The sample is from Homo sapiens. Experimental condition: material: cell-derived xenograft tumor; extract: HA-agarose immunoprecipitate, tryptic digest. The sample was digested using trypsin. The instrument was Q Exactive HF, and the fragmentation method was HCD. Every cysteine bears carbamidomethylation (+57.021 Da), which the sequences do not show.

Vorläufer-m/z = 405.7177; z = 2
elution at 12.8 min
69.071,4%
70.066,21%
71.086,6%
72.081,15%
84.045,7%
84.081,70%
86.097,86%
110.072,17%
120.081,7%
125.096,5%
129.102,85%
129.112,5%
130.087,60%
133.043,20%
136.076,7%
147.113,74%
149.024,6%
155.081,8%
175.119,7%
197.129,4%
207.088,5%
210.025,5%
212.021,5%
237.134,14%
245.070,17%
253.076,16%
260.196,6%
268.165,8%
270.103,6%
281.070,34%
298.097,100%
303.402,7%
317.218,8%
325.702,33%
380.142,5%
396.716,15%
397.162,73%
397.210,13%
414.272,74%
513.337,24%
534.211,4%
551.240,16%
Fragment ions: 70.066 = imm P; 72.081 = imm V; 84.081 = imm K-NH3; 86.097 = imm L/I; 110.072 = imm H; 129.102 = y_1-H2O; 130.087 = y_1-NH3; 133.043 = a_1; 147.113 = y_1; 155.081 = int PG; 197.129 = int VP; 237.134 = int HV; 260.196 = y_2; 268.165 = int PGL; 270.103 = a_2; 298.097 = b_2; 317.218 = y_3; 325.702 = y_6++; 396.716 = p-H2O++; 397.162 = b_3; 397.210 = p-NH3++; 414.272 = y_4; 513.337 = y_5; 551.240 = b_5
Possible sequences: {"CHVPGLK": "confident"}
Modifications: only the fixed ones | Calculated mass: 809.4218 Da | Matched intensity: 85% | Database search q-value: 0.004 | Precursor neutral mass: 809.421 Da | Cleavage: one end was not made by the enzyme | Residues whose order the peaks leave open: none